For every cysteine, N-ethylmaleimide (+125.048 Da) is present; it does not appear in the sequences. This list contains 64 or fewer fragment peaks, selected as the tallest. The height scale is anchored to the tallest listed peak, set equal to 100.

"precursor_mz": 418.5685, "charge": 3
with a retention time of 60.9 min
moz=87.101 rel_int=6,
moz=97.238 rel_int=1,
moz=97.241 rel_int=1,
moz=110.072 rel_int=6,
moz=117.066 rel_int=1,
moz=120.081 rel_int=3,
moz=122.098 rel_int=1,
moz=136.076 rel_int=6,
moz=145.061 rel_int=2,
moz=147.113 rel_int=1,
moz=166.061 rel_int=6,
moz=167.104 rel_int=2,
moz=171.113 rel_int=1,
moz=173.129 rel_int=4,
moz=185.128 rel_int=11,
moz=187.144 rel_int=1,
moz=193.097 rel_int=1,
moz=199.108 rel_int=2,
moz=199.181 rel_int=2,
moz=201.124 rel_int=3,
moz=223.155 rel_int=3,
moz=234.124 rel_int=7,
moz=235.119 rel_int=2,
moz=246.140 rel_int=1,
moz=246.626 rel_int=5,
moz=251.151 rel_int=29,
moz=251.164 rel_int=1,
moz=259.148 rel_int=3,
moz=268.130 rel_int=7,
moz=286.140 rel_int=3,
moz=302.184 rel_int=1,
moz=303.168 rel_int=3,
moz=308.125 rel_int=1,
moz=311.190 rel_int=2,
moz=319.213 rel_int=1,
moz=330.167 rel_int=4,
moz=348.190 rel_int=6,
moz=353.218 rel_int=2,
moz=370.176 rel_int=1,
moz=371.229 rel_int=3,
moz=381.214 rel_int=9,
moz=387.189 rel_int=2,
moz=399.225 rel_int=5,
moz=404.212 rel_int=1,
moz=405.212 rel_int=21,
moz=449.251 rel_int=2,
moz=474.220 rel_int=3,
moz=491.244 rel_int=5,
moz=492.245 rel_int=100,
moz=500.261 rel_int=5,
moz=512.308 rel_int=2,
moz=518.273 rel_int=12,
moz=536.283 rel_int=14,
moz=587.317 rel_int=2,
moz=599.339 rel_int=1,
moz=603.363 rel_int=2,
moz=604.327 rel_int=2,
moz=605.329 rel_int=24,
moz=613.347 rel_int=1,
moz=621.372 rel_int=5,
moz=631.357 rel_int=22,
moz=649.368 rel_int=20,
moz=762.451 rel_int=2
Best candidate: IHPTSIISGYR[Label:13C(6)15N(4)]
Match probability: 0.99
Molecular formula: C50[13C]6H90N12[15N]4O16 | Theoretical neutral mass: 1252.6803 Da | Error: +2.7 ppm | Share of listed intensity explained: 81% | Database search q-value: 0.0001 | Protein's organism: Drosophila melanogaster | Measured neutral mass: 1252.684 Da | Order taken from the database: I1-H2, P3-T4
Annotated peaks:
moz=87.101 rel_int=6 id=unknown,
moz=97.238 rel_int=1 id=unknown,
moz=97.241 rel_int=1 id=unknown,
moz=110.072 rel_int=6 id=Imm-H,
moz=117.066 rel_int=1 id=internal SG-CO,
moz=120.081 rel_int=3 id=unknown,
moz=122.098 rel_int=1 id=unknown,
moz=136.076 rel_int=6 id=Imm-Y,
moz=145.061 rel_int=2 id=internal SG,
moz=147.113 rel_int=1 id=unknown,
moz=166.061 rel_int=6 id=unknown,
moz=167.104 rel_int=2 id=unknown,
moz=171.113 rel_int=1 id=internal PT-CO,
moz=173.129 rel_int=4 id=internal SI-CO,
moz=185.128 rel_int=11 id=y1,
moz=187.144 rel_int=1 id=unknown,
moz=193.097 rel_int=1 id=unknown,
moz=199.108 rel_int=2 id=internal PT,
moz=199.181 rel_int=2 id=unknown,
moz=201.124 rel_int=3 id=internal SI,
moz=223.155 rel_int=3 id=a2,
moz=234.124 rel_int=7 id=unknown,
moz=235.119 rel_int=2 id=internal HP,
moz=246.140 rel_int=1 id=unknown,
moz=246.626 rel_int=5 id=y4 2+,
moz=251.151 rel_int=29 id=b2,
moz=251.164 rel_int=1 id=unknown,
moz=259.148 rel_int=3 id=unknown,
moz=268.130 rel_int=7 id=internal PTS-H2O,
moz=286.140 rel_int=3 id=internal PTS,
moz=302.184 rel_int=1 id=unknown,
moz=303.168 rel_int=3 id=y5 2+,
moz=308.125 rel_int=1 id=internal SGY,
moz=311.190 rel_int=2 id=unknown,
moz=319.213 rel_int=1 id=unknown,
moz=330.167 rel_int=4 id=unknown,
moz=348.190 rel_int=6 id=y2,
moz=353.218 rel_int=2 id=unknown,
moz=370.176 rel_int=1 id=unknown,
moz=371.229 rel_int=3 id=internal IISG,
moz=381.214 rel_int=9 id=unknown,
moz=387.189 rel_int=2 id=unknown,
moz=399.225 rel_int=5 id=internal PTSI,
moz=404.212 rel_int=1 id=unknown,
moz=405.212 rel_int=21 id=y3,
moz=449.251 rel_int=2 id=b4,
moz=474.220 rel_int=3 id=unknown,
moz=491.244 rel_int=5 id=unknown,
moz=492.245 rel_int=100 id=y4,
moz=500.261 rel_int=5 id=unknown,
moz=512.308 rel_int=2 id=internal PTSII,
moz=518.273 rel_int=12 id=b5-H2O,
moz=536.283 rel_int=14 id=b5,
moz=587.317 rel_int=2 id=y5-H2O,
moz=599.339 rel_int=1 id=internal PTSIIS,
moz=603.363 rel_int=2 id=unknown,
moz=604.327 rel_int=2 id=unknown,
moz=605.329 rel_int=24 id=y5,
moz=613.347 rel_int=1 id=unknown,
moz=621.372 rel_int=5 id=a6,
moz=631.357 rel_int=22 id=b6-H2O,
moz=649.368 rel_int=20 id=b6,
moz=762.451 rel_int=2 id=b7

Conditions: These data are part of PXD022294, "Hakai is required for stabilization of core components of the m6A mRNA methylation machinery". Source species: Drosophila melanogaster. Experimental condition: strain: S2R+; material: cells; silac mix: Hakai knockdown (heavy) vs lacZ control knockdown (light), forward. Digest: trypsin. Mass spectrometer Q Exactive Plus, fragmentation HCD.